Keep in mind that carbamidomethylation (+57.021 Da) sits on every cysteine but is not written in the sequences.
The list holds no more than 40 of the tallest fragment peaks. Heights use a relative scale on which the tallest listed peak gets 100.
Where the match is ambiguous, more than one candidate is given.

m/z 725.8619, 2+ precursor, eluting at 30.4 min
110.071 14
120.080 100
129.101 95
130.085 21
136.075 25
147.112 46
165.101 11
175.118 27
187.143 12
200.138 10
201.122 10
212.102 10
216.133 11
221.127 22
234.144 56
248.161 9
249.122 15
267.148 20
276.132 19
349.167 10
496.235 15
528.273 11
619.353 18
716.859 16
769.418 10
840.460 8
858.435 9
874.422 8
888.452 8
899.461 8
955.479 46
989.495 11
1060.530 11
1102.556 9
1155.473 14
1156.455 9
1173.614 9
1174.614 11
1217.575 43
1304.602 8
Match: ERIEGLAADFDSK
Confidence: very high
PTMs: none | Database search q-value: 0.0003 | Order not shown by the fragments: E1-E4, G5-A7
Annotation: y1+ (147.112), y2+ (234.144), y3+ (349.167), y4+ (496.235), b4+ (528.273), b7+ (769.418), b8+ (840.460), b9+ (955.479), b10+ (1102.556), b11+ (1217.575), b12+ (1304.602), y1-H2O+ (129.101), y1-NH3+ (130.085), y2-H2O+ (216.133), precursor-H2O++ (716.859), imm F (120.080)

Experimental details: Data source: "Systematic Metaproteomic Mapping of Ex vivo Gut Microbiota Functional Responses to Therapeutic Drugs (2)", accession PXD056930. Recorded for this sample: organism: human gut metagenome; material: feces (ex vivo cultured gut microbiota). The sample was digested using trypsin. The spectra come from Orbitrap Exploris 480, and fragmentation was by HCD.